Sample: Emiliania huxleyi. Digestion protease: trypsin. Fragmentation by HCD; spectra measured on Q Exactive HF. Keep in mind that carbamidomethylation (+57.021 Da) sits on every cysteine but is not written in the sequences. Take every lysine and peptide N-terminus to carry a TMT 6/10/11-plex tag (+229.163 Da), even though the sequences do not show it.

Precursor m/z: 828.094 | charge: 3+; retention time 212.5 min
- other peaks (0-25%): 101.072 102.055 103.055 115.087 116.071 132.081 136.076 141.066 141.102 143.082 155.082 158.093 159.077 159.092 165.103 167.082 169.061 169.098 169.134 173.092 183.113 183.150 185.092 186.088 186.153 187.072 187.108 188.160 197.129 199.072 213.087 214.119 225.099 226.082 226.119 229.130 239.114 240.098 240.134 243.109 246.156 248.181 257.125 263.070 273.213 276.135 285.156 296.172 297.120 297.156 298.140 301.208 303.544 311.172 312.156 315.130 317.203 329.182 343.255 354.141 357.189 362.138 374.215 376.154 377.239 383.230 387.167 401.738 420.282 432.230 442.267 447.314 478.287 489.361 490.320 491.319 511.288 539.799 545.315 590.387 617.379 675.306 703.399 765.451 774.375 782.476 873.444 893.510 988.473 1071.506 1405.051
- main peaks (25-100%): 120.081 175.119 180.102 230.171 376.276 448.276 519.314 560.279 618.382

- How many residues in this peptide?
  Its length is 21 residues.

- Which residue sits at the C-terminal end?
  Arginine, symbol R.

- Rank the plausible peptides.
  * AFAVFQQGGVIM[Oxidation]DVVDGEQAR	very high

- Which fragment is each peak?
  [(175.119, "y1"), (246.156, "y2"), (374.215, "y3"), (560.279, "y5"), (675.306, "y6"), (774.375, "y7"), (873.444, "y8"), (988.473, "y9"), (301.208, "b1"), (448.276, "b2"), (519.314, "b3"), (618.382, "b4"), (765.451, "b5"), (893.510, "b6"), (158.093, "y1-NH3"), (229.130, "y2-NH3"), (357.189, "y3-NH3"), (1071.506, "y10-CH4SO"), (273.213, "a1"), (420.282, "a2"), (491.319, "a3"), (590.387, "a4"), (159.077, "int. GE-CO"), (169.061, "int. GE-H2O"), (186.088, "int. QG"), (187.072, "int. GE"), (214.119, "int. GGV"), (243.109, "int. QGG"), (257.125, "int. QQ"), (263.070, "int. M[Oxidation]D"), (276.135, "int. FQ"), (297.120, "int. GEQ-H2O"), (315.130, "int. GEQ"), (362.138, "int. M[Oxidation]DV"), (376.154, "int. IM[Oxidation]D"), (101.072, "Q immonium"), (102.055, "E immonium"), (120.081, "F immonium"), (230.171, "tag ion")]